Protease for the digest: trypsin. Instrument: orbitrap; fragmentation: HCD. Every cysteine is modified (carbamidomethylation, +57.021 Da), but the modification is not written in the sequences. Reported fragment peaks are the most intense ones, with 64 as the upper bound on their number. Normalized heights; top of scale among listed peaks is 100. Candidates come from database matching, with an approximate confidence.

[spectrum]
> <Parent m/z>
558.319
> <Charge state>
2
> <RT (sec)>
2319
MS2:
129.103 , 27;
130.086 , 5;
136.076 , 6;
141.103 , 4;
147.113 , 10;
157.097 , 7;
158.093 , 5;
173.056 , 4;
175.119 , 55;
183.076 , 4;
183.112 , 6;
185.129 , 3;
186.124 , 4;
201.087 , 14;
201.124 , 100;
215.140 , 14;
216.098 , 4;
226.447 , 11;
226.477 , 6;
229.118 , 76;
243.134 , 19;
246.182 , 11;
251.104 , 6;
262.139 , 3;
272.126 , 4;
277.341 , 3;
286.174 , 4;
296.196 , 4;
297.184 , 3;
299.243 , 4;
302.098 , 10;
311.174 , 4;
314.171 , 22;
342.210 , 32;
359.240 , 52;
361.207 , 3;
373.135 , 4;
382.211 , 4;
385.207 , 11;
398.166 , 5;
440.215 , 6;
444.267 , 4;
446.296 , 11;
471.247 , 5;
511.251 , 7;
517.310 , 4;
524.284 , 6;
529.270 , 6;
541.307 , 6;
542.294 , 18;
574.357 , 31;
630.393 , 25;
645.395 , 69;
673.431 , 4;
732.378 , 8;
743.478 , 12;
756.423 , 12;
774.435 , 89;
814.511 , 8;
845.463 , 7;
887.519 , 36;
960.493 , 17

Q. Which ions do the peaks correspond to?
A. 129.103 = y1-H2O; 130.086 = y1-NH3; 147.113 = y1; 183.076 = int EA-H2O; 201.087 = int EA; 201.124 = a2; 215.140 = int IE-CO; 216.098 = int GAS; 229.118 = b2; 243.134 = int IE; 246.182 = y2; 314.171 = int IEA; 444.267 = y9++; 446.296 = y4; 471.247 = b4; 574.357 = y6; 645.395 = y7; 756.423 = y8-H2O; 774.435 = y8; 887.519 = y9

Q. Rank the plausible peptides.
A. DLIEAGASIVK
ID confidence: 99%

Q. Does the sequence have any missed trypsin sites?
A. No.